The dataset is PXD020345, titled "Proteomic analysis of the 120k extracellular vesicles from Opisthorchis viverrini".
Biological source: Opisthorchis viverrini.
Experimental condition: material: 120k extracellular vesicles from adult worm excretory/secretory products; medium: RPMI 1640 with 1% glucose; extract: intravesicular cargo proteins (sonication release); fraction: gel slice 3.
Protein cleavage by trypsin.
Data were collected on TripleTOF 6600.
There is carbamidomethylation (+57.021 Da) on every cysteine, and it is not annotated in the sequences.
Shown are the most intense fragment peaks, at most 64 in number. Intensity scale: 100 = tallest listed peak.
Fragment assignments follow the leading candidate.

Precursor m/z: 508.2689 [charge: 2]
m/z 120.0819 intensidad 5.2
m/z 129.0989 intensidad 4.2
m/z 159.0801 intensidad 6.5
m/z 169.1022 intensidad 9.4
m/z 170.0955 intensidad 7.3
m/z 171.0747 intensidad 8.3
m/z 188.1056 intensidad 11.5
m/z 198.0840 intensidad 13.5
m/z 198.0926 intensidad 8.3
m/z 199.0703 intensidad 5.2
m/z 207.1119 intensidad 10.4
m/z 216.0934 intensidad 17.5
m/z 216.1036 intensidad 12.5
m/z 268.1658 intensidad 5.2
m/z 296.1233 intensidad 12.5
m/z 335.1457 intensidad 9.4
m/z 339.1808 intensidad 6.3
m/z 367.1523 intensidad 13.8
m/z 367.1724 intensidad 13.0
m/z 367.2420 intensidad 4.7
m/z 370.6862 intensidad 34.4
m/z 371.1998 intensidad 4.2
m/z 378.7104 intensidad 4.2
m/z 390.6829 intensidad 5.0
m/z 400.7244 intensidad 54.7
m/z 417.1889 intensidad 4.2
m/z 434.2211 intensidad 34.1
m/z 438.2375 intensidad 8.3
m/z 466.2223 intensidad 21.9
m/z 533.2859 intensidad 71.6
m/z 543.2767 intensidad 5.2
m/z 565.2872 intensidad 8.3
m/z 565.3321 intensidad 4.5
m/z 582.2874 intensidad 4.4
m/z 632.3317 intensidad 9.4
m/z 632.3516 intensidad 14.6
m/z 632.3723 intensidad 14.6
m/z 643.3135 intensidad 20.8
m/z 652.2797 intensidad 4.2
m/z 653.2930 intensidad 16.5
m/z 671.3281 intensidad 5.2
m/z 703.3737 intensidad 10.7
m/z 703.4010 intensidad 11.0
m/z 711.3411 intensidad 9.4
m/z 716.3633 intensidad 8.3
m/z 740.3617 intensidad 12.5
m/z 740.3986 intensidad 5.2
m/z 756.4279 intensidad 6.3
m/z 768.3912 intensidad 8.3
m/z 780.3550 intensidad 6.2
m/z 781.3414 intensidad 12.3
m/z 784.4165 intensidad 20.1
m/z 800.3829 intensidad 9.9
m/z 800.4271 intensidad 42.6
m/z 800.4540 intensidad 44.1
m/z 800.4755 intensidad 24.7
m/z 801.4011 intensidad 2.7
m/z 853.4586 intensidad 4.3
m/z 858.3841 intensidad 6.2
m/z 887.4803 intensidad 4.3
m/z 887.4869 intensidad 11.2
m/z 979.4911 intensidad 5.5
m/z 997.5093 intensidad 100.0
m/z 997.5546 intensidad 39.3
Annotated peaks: 335.1457 y2+ | 434.2211 y3+ | 533.2859 y4+ | 632.3516 y5+ | 703.4010 y6+ | 800.4540 y7+ | 400.7244 y7++ | 887.4803 y8+ | 216.0934 b2+ | 417.1889 y3-NH3+ | 198.0840 b2-H2O+ | 199.0703 b2-NH3+ | 296.1233 b3-NH3+ | 367.1523 b4-NH3+ | 466.2223 b5-NH3+ | 565.2872 b6-NH3+ | 188.1056 a2+ | 268.1658 internal PAV
Best candidate: QSPAVVVCR (99%)
PTMs: only the fixed ones; Calculated mass: 1014.5280 Da; Mass error: -4.7 ppm; Cleavages seen: 7 of 8; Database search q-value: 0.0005; Observed mass: 1014.523 Da; Order not shown by the fragments: C8-R9